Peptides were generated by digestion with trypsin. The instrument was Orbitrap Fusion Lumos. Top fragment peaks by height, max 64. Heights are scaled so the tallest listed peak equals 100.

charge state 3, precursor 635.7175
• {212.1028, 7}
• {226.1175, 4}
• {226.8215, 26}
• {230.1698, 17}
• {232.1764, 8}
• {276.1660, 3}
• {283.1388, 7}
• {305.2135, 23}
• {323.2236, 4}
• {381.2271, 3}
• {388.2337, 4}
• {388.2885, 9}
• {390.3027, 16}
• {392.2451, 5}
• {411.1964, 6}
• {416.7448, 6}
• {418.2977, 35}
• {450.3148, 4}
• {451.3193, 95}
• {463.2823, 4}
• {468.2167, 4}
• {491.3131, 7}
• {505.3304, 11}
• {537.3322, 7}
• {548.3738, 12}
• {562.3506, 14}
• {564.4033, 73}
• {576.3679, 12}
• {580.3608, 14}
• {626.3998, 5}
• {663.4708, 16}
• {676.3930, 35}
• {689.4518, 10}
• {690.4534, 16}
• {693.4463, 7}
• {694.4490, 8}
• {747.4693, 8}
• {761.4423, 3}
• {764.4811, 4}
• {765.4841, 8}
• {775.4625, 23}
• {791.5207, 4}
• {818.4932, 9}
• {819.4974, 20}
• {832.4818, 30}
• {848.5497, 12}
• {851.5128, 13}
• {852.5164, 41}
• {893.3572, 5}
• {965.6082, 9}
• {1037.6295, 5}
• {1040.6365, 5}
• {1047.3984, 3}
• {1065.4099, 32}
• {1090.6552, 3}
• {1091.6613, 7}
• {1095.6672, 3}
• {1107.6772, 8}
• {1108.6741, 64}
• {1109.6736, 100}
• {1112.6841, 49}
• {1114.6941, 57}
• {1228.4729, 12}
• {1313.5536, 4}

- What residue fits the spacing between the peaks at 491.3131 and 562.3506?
  Gap: 71.0375 | Match: alanine (A) | Residue mass: 71.0371

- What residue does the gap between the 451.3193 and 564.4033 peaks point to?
  The residue mass of leucine or isoleucine (L/I) is 113.0841, which matches the gap of 113.0840.

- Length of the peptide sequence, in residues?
  It contains 14 residues.

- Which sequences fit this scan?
  (+304.21)-SVANVGPGAGQVLK(+304.21)
Confidence in the match: confident, 99%

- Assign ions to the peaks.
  [(451.3193, "y(1)"), (564.4033, "y(2)"), (676.3930, "b(4)"), (832.4818, "b(6)"), (775.4625, "b(5)"), (305.2135, "cleaved tag"), (663.4708, "y(3)"), (562.3506, "b(3)"), (848.5497, "y(5)"), (747.4693, "a(5)"), (212.1028, "int(GPG)"), (491.3131, "b(2)"), (537.3322, "y(8)²⁺"), (283.1388, "int(GPGA)"), (411.1964, "int(PGAGQ)"), (392.2451, "b(1)"), (226.1175, "int(PGA)")]

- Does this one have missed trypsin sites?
  There are none.

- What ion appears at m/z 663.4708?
  m/z: 663.4708 | Ion: y(3) | Description: the last 3 residues (VLK), charge 1+

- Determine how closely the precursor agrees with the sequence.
  The calculated m/z equals 635.7186; accordingly, the error equals -1.8 ppm.

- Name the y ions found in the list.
  y1, y2, y3, y5 and y8.